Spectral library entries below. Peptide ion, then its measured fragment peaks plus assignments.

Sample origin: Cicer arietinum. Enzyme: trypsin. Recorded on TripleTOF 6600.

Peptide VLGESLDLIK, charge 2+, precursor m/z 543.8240
```text
129.101; 3 "y1-H2O"
136.073; 5
147.116; 5 "y1"
185.165; 49 "a2"
185.641; 3
187.036; 2
187.068; 2
213.159; 11 "b2"
246.124; 3
260.194; 6 "y2"
316.145; 3
345.105; 5
349.118; 2
349.160; 2
374.220; 6
471.265; 3
473.295; 3
484.200; 5
488.303; 5 "y4"
559.257; 3
595.345; 3
599.344; 3 "b6"
615.296; 10
688.422; 15 "y6"
692.329; 3
728.376; 3
787.408; 3
812.377; 3
817.467; 3 "y7"
874.484; 100 "y8"
883.481; 1
895.276; 1
900.549; 1
956.323; 1
987.574; 32 "y9"
999.530; 1
1024.474; 3
1066.434; 1
1265.673; 1
```
Confidence: near certain

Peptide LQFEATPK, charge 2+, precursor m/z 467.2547
```text
110.071; 24
120.081; 10 "F immonium"
131.118; 26
143.121; 10
147.117; 12 "y1"
157.133; 31
171.116; 7
187.141; 10
215.142; 10
242.082; 7
242.152; 32 "b2"
244.169; 30 "y2"
345.168; 7
345.219; 10 "y3"
352.200; 11
395.893; 10
398.243; 7 "y4-H2O"
422.173; 10
449.198; 8
458.749; 10 "p-NH3^2"
524.307; 8
527.273; 7 "y5-H2O"
545.298; 14 "y5"
559.257; 7
586.367; 12
648.334; 7
656.280; 71
674.350; 8 "y6-H2O"
692.359; 100 "y6"
707.338; 10
718.367; 10
719.357; 10
723.421; 9
755.357; 6
769.344; 5
802.409; 7 "y7-H2O"
803.391; 16 "y7-NH3"
820.412; 29 "y7"
842.391; 5
843.398; 9
844.390; 1
1100.485; 2
```
Confidence: near certain

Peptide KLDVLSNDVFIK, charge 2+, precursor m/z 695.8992
```text
120.085; 15
129.103; 100 "y1-H2O"
130.081; 4
147.112; 23 "y1"
215.100; 8
224.174; 15 "b2-H2O"
242.189; 15 "b2"
260.195; 18 "y2"
316.329; 8
317.109; 11 "int(SND)"
321.181; 11
357.217; 24 "b3"
373.193; 8
407.262; 42 "y3"
434.257; 8
436.350; 8
456.281; 23 "b4"
492.775; 8 "b9^2"
506.341; 11 "y4"
507.333; 11
511.306; 15
522.272; 8
529.264; 15
541.394; 8
563.243; 8
582.318; 8
677.308; 8
735.396; 8 "y6"
756.328; 4
756.389; 4
756.447; 4
822.433; 34 "y7"
844.438; 8
885.460; 30 "b8"
932.459; 8
935.528; 30 "y8"
937.499; 8
984.540; 18 "b9"
986.483; 8
1016.513; 8
1034.550; 64
1126.577; 4
1126.643; 4
1130.630; 8
1131.611; 11 "b10"
1132.588; 11 "y10-NH3"
1149.616; 32 "y10"
1244.707; 8 "b11"
1262.705; 23 "y11"
1373.764; 8
1390.789; 98
```
Confidence: near certain

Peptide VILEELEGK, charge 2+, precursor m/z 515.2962
```text
115.100; 6
129.102; 13 "y1-H2O"
132.103; 6
155.083; 6
175.116; 9
185.163; 37 "a2"
204.132; 6 "y2"
213.160; 19 "b2"
215.141; 9
219.130; 6
243.135; 6 "int(LE)"
253.130; 6
315.164; 9 "y3-H2O"
330.135; 6
372.169; 9
401.283; 6
446.270; 6 "y4"
471.256; 6
485.266; 6
513.228; 6
539.290; 6
560.340; 6
575.297; 19 "y5"
586.334; 6
642.345; 6
658.422; 9
691.415; 6
704.346; 28 "y6"
716.409; 6
725.454; 6
787.463; 19
802.408; 6
817.422; 9
817.430; 100 "y7"
881.450; 3
899.484; 3
914.432; 3
917.513; 6
930.518; 6 "y8"
951.495; 3
1044.414; 3
1209.577; 3
```
Confidence: near certain

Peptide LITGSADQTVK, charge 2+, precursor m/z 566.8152
```text
159.075; 5 "int(TG)"
199.180; 52 "a2"
215.140; 7 "int(IT)"
227.176; 22 "b2"
246.188; 3
309.120; 3
327.134; 3
328.227; 3 "b3"
347.240; 8
365.686; 5 "y7-H2O^2"
396.174; 3
410.183; 3
432.170; 5
457.267; 5
458.261; 5 "y4-NH3"
475.286; 12 "y4"
515.258; 3
525.185; 3
542.226; 5
590.313; 7 "y5"
625.241; 3
643.270; 12
644.253; 5
659.286; 3
661.342; 5 "y6"
724.318; 4
742.316; 3
742.362; 2
748.393; 8 "y7"
805.403; 27 "y8"
888.423; 5
906.449; 100 "y9"
917.476; 3
944.506; 1
970.458; 3
1019.544; 3 "y10"
1030.529; 1
1040.516; 1
```
Confidence: near certain

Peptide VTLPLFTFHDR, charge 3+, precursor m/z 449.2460
```text
145.047; 3
173.130; 6 "a2"
183.149; 5
187.145; 3
199.180; 3
201.123; 8 "b2"
227.177; 3
233.191; 3
269.210; 5
287.055; 100
287.121; 3
296.195; 4 "b3-H2O"
336.188; 3
343.021; 3
345.007; 3
398.987; 3
411.693; 3 "y6^2"
525.168; 1
547.690; 1
567.285; 1
596.751; 1
623.838; 4 "y10^2"
675.322; 11 "y5"
701.439; 1
704.511; 1
707.291; 1
762.373; 1
765.280; 1
777.020; 1
822.392; 20 "y6"
825.538; 1
935.486; 3 "y7"
936.477; 1
938.451; 1
946.363; 1
983.454; 1
1015.476; 1
1032.526; 4 "y8"
1032.536; 10
1040.767; 1
1145.621; 8 "y9"
1505.412; 1
```
Confidence: near certain